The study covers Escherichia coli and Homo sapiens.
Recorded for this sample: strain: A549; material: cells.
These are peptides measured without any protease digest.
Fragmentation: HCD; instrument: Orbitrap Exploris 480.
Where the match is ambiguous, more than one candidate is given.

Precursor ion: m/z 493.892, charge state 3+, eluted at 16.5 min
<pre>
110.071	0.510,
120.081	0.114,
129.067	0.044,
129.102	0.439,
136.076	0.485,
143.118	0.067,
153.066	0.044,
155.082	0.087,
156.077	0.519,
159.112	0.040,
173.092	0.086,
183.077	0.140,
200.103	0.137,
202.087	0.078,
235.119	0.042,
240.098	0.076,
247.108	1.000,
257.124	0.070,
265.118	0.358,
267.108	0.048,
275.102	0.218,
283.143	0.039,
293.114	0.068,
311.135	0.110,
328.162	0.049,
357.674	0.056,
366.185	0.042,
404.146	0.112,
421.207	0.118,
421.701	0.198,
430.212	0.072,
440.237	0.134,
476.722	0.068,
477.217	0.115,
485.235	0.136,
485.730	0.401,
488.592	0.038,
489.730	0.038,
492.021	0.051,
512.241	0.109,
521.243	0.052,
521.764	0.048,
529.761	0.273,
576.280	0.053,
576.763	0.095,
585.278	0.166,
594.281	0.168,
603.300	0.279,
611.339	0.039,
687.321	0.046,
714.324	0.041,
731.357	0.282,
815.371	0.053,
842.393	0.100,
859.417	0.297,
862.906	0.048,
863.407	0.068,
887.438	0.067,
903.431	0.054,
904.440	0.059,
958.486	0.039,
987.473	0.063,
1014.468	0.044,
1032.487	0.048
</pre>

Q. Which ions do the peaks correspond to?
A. y1 (156.077) | immonium H (110.071) | immonium Y (136.076) | y7-NH3^2 (485.730) | a2 (265.118) | y6 (859.417) | y5 (731.357) | y4 (603.300) | y8^2 (529.761) | b2-H2O (275.102) | y6-NH3^2 (421.701) | y9^2 (594.281) | y9-H2O^2 (585.278) | internal AQ (200.103) | y3 (440.237) | b3-H2O (404.146) | y6-NH3 (842.393) | y6^2 (430.212) | internal QQ (257.124) | b2 (293.114) | y7 (987.473) | y5-NH3^2 (357.674) | y8-NH3^2 (521.243) | internal AQQ (328.162) | y2-NH3 (267.108) | y5^2 (366.185)

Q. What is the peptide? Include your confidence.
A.
1) EYEAQQQYRQH (99%)

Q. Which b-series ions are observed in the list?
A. b2.

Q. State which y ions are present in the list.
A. y1, y3, y4, y5, y6, y7, y8 and y9.

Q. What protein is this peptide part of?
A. ATP-binding cassette sub-family F member 3 (ABCF3, Q9NUQ8, Homo sapiens), residues 426 to 436.

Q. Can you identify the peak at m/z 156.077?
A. Ion: y1. m/z: 156.077. Corresponds to the last residue (H), charge 1+.